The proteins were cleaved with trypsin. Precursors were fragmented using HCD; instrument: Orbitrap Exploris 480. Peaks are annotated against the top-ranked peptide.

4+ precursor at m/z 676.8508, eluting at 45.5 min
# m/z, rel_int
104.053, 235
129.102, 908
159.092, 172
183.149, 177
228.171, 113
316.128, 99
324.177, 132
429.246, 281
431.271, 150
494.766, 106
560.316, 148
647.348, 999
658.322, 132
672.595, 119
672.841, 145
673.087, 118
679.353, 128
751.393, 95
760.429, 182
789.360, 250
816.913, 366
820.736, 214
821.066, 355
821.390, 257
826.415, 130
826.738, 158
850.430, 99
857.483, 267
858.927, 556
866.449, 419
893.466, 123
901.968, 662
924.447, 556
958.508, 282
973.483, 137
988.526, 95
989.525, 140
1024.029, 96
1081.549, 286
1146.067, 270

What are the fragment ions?
y3 +KQR at 431.271 | y4 +E at 560.316 | y5 +S at 647.348 | y5++ at 324.177 | y6 +I at 760.429 | y7 +P at 857.483 | y7++ at 429.246 | y8 +M at 988.526 | y8++ at 494.766 | y12++ at 751.393 | y13++ +M at 816.913 | y14++ +V at 866.449 | y15++ +A at 901.968 | y16++ +L at 958.508 | y17++ +M at 1024.029 | y18++ +D at 1081.549 | y19++ +E at 1146.067 | b2 +KV at 228.171 | b5 +WED at 658.322 | b6 +M at 789.360 | b8 +LA at 973.483 | b14++ at 858.927 | b15++ +M at 924.447 | precursor-NH3++++ at 672.595 | int. WE at 316.128 | M immonium at 104.053 | W immonium at 159.092 | precursor-NH3++++ isotope at 672.841 | precursor-NH3++++ 2nd isotope at 673.087

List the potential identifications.
KVWEDMLAVMERLDMPISEKQR
Match probability: 0.90

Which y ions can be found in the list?
y3, y4, y5, y6, y7, y8, y12, y13, y14, y15, y16, y17, y18 and y19.